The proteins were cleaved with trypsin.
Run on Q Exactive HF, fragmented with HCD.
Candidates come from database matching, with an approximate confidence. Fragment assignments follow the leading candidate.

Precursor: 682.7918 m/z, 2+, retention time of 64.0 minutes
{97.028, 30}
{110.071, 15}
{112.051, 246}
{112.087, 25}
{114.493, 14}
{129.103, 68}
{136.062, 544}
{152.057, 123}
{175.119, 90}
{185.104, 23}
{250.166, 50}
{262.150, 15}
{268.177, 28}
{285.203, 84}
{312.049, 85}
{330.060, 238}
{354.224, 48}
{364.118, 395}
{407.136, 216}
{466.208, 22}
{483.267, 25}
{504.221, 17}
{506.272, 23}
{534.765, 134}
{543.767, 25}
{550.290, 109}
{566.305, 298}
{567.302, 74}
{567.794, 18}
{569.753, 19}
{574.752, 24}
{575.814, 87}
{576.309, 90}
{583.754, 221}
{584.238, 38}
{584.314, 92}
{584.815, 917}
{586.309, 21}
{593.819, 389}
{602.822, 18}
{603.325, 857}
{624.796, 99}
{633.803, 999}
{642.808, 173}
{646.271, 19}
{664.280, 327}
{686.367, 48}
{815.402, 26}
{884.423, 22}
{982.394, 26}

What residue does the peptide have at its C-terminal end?
Arginine, i.e. R.

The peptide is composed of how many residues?
10 residues in total.

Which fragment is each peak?
175.119 -> y1 +R, 262.150 -> y2 +S, 506.272 -> y4 +PF, 603.325 -> y5 +P, 285.203 -> b2 +KR, 686.367 -> y6-H3PO4, 815.402 -> y7-H3PO4, 982.394 -> y8-H3PO4, 569.753 -> y9-H3PO4^2, 268.177 -> b2-NH3, 354.224 -> b3-H3PO4, 483.267 -> b4-H3PO4, 664.280 -> b5-H3PO4, 633.803 -> parent-H3PO4^2, 112.087 -> Imm-R-NH3

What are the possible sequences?
KRS[Phospho]ET[Phospho]PPFSR
Conf.: 0.99

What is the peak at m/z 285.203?
mz=285.203; ion=b2; description=the first 2 residues (KR), charge 1+

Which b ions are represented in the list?
b2.